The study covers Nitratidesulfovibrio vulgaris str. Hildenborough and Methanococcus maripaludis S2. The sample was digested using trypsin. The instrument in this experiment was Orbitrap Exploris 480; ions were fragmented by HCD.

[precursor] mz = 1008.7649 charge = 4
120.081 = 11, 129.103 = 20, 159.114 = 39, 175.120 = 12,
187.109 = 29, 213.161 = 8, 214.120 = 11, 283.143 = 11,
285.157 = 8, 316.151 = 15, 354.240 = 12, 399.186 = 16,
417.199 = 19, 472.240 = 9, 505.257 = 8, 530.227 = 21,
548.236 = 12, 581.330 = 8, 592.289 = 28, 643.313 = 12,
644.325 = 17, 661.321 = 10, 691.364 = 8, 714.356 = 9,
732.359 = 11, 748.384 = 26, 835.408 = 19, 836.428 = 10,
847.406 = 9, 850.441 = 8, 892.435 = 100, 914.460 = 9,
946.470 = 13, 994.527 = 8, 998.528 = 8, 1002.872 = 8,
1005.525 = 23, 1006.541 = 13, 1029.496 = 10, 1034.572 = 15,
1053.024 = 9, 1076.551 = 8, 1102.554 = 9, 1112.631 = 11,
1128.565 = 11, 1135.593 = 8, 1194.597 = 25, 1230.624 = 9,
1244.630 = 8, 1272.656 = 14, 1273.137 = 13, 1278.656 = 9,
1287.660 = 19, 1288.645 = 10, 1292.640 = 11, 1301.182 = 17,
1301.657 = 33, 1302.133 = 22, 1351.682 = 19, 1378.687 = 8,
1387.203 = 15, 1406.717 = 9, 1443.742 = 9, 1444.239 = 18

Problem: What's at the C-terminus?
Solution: Arginine, i.e. R.

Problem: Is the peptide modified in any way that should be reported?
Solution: No modifications to list.

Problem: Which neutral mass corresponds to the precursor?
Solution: Evaluating 4 × (m/z − 1.00728) gives 4031.030 Da.

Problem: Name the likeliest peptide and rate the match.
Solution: SVETMLADVTVLATGGVGQVYLHTTNSPNAIGSGVSMAQR (almost certain)

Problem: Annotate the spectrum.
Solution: 159.114 [a2] | 175.120 [y1] | 187.109 [b2] | 213.161 [internal-VL] | 214.120 [internal-GGV] | 283.143 [internal-PNA] | 285.157 [internal-VGQ] | 316.151 [b3] | 399.186 [b4-H2O] | 417.199 [b4] | 505.257 [y4] | 530.227 [b5-H2O] | 548.236 [b5] | 592.289 [y5] | 643.313 [b6-H2O] | 644.325 [y13^2] | 661.321 [b6] | 691.364 [y6] | 714.356 [b7-H2O] | 732.359 [b7] | 748.384 [y7] | 835.408 [y8] | 847.406 [b8] | 892.435 [y9] | 914.460 [y18^2] | 946.470 [b9] | 1005.525 [y10] | 1029.496 [b10-H2O] | 1076.551 [y11] | 1128.565 [b11-H2O] | 1194.597 [y23^2] | 1272.656 [b25^2] | 1287.660 [y13] | 1292.640 [y26-NH3^2] | 1351.682 [y27^2] | 1378.687 [y28-NH3^2] | 1387.203 [y28^2] | 1443.742 [y29^2] | 1444.239 [y29^2 iso1]

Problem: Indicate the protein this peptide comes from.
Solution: L-aspartate oxidase (nadB, Q72B29, Nitratidesulfovibrio vulgaris), residues 197 to 236.